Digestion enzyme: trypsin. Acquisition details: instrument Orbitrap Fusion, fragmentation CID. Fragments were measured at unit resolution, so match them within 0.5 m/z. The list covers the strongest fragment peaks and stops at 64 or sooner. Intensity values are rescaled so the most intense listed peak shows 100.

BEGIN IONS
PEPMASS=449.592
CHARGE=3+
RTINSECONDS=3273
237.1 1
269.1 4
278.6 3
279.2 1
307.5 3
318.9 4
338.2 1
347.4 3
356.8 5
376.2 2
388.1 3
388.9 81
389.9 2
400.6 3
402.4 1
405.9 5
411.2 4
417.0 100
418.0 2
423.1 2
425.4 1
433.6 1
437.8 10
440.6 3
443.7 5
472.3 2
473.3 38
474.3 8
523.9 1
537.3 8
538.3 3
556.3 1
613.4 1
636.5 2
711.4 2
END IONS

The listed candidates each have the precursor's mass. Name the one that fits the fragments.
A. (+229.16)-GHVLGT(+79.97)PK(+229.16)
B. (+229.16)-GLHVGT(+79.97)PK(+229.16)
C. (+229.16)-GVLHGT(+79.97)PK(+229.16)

Selected: B, (+229.16)-GLHVGT(+79.97)PK(+229.16). Count of matched b and y ions: 8 for A, 12 for B and 8 for C.

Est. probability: 99%
Fragment assignments: y3-H3PO4²⁺ 278.6, y4-H3PO4²⁺ 307.5, y1 376.2, b6-H3PO4²⁺ 388.9, y5²⁺ 405.9, p-H3PO4³⁺ 417.0, b6²⁺ 437.8, p-H2O³⁺ 443.7, y2 473.3, b3 537.3, b3 iso1 538.3, y4-H3PO4 613.4, y4 711.4